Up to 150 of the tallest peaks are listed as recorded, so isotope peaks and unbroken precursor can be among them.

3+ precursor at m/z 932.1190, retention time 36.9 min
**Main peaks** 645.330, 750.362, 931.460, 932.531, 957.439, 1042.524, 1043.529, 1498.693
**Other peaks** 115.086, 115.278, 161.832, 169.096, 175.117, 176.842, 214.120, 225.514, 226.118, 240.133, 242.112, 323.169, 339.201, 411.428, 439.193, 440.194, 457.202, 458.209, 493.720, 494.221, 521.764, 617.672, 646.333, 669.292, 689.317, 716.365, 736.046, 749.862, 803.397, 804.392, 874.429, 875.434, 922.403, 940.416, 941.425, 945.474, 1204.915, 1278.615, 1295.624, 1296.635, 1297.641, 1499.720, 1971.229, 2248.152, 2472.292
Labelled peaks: 1042.524 (y12) | 1043.529 (y12 iso1) | 645.330 (y7) | 957.439 (b10) | 750.362 (y17++ iso1) | 803.397 (y9) | 1295.624 (b13) | 749.862 (y17++) | 457.202 (PGSSQ internal) | 1296.635 (b13 iso1) | 716.365 (y8) | 940.416 (b10-NH3) | 226.118 (PQ internal) | 521.764 (y12++) | 941.425 (b10-NH3 iso1) | 874.429 (y10) | 1278.615 (b13-NH3) | 689.317 (b7) | 945.474 (y11) | 875.434 (y10 iso1) | 646.333 (y7 iso1) | 242.112 (SPG internal) | 339.201 (PQL internal) | 1297.641 (b13 iso2) | 458.209 (PGSSQ internal iso1) | 323.169 (y7++) | 240.133 (b3) | 175.117 (y1) | 169.096 (b2)
Plausible peptides:
1) APATFNSPGNPQLPGSSQPAASAPSSAAGR at M+1, probable
Share of listed intensity explained: 70%
Backbone bonds with an ion: 12 of 29
From protein: G protein-regulated inducer of neurite outgrowth 3 (GPRIN3, Q6ZVF9)
Taxon: Homo sapiens

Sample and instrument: Source species: Homo sapiens. The digesting enzyme was trypsin. Precursors were fragmented using HCD.